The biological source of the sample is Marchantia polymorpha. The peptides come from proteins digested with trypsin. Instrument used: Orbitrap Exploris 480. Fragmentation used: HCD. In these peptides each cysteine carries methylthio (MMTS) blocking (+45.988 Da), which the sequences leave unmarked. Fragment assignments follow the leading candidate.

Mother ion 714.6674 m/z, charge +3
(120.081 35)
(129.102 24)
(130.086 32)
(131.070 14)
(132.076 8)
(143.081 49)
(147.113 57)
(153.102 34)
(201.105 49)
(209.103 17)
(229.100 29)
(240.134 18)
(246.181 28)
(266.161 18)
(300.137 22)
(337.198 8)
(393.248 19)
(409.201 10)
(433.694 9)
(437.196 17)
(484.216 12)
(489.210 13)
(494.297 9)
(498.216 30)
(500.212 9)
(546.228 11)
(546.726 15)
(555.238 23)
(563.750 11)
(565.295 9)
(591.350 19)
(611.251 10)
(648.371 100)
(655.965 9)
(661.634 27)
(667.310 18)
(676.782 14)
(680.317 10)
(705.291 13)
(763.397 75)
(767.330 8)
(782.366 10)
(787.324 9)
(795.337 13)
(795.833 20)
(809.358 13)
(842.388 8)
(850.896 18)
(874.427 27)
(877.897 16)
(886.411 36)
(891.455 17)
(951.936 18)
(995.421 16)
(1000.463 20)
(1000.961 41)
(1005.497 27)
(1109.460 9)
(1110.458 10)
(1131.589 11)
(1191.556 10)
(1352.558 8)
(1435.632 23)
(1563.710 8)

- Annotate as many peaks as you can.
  {"y(6)": 648.371, "y(7)": 763.397, "y(1)": 147.113, "b(2)": 143.081, "internal PM-28": 201.105, "y(18)^2 13C": 1000.961, "y(16)^2": 886.411, "F immonium": 120.081, "y(1)-17": 130.086, "internal PM": 229.100, "y(2)": 246.181, "y(9)": 1005.497, "y(8)-17": 874.427, "y(1)-18": 129.102, "y(13)": 1435.632, "internal APM": 300.137, "y(18)^2": 1000.463, "y(3)": 393.248, "y(5)": 591.350, "y(15)^2": 850.896, "b(3)": 240.134, "y(17)^2": 951.936, "internal HK": 266.161, "y(18)^3": 667.310, "y(8)": 891.455, "internal PMAH": 437.196, "internal AH": 209.103, "y(16)-17^2": 877.897, "internal PMAHKD": 680.317, "y(11)": 1191.556, "y(14)^2": 782.366, "internal PMAHK": 565.295, "y(4)": 494.297, "y(15)-17^2": 842.388, "internal AHK": 337.198}

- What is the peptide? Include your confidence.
  AAPMAHKDEGENQDGPTFVK (very high)